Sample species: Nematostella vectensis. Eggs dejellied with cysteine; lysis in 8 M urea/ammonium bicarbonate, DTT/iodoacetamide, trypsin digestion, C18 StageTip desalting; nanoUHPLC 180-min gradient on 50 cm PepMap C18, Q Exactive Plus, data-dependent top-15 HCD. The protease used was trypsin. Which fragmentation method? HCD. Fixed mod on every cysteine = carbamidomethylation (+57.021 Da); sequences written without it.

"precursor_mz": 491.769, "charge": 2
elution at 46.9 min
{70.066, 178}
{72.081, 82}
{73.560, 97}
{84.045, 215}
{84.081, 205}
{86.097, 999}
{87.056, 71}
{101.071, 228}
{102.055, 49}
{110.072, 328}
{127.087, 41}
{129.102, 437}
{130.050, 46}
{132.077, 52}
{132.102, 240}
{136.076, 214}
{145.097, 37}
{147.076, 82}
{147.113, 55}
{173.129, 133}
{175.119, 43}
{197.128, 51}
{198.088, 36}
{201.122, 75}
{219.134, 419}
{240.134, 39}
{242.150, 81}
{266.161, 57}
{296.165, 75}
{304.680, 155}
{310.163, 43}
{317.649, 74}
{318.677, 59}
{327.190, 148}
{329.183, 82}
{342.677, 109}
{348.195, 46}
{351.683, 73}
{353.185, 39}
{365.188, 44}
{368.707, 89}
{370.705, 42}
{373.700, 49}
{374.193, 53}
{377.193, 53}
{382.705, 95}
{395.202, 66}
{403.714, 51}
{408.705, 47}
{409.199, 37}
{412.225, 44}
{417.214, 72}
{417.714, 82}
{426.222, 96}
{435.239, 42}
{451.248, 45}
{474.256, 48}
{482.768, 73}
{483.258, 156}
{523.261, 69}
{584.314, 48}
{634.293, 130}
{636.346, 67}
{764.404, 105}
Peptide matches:
* HKEQLQSL	0.98
Formula: C42H71N13O14
Theoretical neutral mass: 981.5243 Da
Matched intensity: 56%
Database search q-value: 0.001
Observed mass: 981.523 Da
Residues whose order the peaks leave open: H1-K2
Assignments: 84.045 (imm E-H2O) | 84.081 (imm K-NH3) | 86.097 (imm L/I) | 101.071 (imm Q) | 102.055 (imm E) | 110.072 (imm H) | 132.102 (y1+) | 201.122 (y2-H2O+) | 219.134 (y2+) | 242.150 (int. QL) | 266.161 (b2+) | 310.163 (b5-NH3++) | 318.677 (b5++) | 329.183 (y3-H2O+) | 373.700 (b6-H2O++) | 374.193 (b6-NH3++) | 377.193 (b3-H2O+) | 382.705 (b6++) | 395.202 (b3+) | 417.214 (b7-H2O++) | 426.222 (b7++) | 482.768 (parent-H2O++) | 483.258 (parent-NH3++) | 523.261 (b4+) | 636.346 (b5+) | 764.404 (b6+)